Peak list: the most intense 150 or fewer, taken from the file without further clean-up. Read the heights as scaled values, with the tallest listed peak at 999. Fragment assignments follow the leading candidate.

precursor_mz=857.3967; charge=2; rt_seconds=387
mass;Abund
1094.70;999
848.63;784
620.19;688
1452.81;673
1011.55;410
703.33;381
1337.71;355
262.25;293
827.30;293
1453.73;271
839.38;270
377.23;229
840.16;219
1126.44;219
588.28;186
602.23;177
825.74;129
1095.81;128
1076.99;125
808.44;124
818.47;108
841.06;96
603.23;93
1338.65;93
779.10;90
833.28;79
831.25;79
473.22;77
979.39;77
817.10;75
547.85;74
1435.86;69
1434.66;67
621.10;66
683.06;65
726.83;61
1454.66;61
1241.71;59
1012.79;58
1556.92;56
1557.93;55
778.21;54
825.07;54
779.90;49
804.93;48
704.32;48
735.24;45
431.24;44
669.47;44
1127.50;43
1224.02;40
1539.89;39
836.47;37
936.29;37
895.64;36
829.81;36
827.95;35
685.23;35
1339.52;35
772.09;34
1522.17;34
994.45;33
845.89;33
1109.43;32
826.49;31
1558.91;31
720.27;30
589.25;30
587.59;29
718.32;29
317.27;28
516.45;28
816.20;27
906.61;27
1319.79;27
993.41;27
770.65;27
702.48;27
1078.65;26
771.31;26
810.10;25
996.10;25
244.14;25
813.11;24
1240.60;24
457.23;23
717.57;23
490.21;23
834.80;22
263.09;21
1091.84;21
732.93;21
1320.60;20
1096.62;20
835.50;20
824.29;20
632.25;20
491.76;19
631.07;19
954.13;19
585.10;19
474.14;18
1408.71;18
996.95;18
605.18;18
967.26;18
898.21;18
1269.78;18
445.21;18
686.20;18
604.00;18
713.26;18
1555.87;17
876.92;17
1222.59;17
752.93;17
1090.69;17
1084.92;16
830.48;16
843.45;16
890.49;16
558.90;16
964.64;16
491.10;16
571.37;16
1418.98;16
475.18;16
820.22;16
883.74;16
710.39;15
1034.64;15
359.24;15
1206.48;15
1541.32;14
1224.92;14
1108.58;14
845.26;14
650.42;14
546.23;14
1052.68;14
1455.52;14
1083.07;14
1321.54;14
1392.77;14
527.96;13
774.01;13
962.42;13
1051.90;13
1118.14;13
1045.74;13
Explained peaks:
mz,ion
262.25,y2
377.23,y3
620.19,y5
735.24,y6
1011.55,y8
1126.44,y9
317.27,b1
473.22,b2
588.28,b3
703.33,b4
1094.70,b7
1337.71,b9
1452.81,b10
1539.89,b11
244.14,y2-H2O
602.23,y5-H2O
718.32,y6-NH3
993.41,y8-H2O
994.45,y8-NH3
1109.43,y9-NH3
1319.79,b9-H2O
1434.66,b10-H2O
848.63,parent-H2O++
474.14,b2 M+1
589.25,b3 M+1
603.23,y5-H2O M+1
621.10,y5 M+1
704.32,b4 M+1
1095.81,b7 M+1
1127.50,y9 M+1
1338.65,b9 M+1
1453.73,b10 M+1
Candidate: (+229.16)-SRDDLYDQDDSR
Probability: 99%
Mods: a TMT 6/10/11-plex tag on the N-terminus; Formula: C66[13C]4H109N20[15N]O29; Theoretical neutral mass: 1712.7805 Da; Precursor error: -0.9 ppm; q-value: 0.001; Protein: Lipolysis-stimulated lipoprotein receptor (LSR, Q86X29); Taxon: Homo sapiens; Neutral mass: 1712.779 Da; Order not fixed by the main ion series: L5-Y6, Q8-D9

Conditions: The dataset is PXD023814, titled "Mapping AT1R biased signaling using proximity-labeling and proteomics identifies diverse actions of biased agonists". The sample was prepared from Homo sapiens. The sample: material: cells (streptavidin-enriched proximity-labeled proteins); genotype: doxycycline-inducible AT1R-APEX overexpression; extract: biotin-streptavidin enrichment; method: TMT multiplexed labeling, Orbitrap. Peptides were produced with trypsin as the protease. The fragments were produced by CID. The fragment scans are low resolution (about ±0.5 m/z).